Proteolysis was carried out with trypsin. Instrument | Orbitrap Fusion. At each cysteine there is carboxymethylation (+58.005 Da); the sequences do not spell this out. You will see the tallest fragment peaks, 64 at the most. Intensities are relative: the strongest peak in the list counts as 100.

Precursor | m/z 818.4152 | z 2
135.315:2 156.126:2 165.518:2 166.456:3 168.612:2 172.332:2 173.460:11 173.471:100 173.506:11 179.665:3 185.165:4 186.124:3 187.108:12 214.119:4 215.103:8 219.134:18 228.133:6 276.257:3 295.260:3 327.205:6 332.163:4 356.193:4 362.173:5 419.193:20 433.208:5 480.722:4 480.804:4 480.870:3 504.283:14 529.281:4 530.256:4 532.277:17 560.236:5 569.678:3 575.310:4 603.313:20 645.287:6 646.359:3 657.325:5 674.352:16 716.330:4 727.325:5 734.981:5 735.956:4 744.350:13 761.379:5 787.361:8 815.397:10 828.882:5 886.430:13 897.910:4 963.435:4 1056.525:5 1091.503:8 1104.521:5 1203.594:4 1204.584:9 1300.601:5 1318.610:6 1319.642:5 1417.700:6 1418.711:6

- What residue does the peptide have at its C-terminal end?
  Serine, i.e. S.

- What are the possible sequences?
  #1 DVFGLAASSDQLNVIS: 99%

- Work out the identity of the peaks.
  187.108  a2
215.103  b2
219.134  y2
327.205  internal-LNV
356.193  internal-QLN
362.173  b3
419.193  b4
504.283  a5
532.277  b5
603.313  b6
646.359  a7
674.352  b7
761.379  b8
963.435  b10
1091.503  b11
1204.584  b12
1417.700  b14
1418.711  b14 isotope

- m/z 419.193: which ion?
  m/z: 419.193 | Ion: b4 | Description: the first 4 residues (DVFG), charge 1+

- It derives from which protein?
  Collagen alpha-1(VI) chain (A0A480QX91), residues 880 to 895 (other genes whose proteins hold it: 6).

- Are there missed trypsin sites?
  No missed cleavages.

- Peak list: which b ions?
  b2, b3, b4, b5, b6, b7, b8, b10, b11, b12 and b14.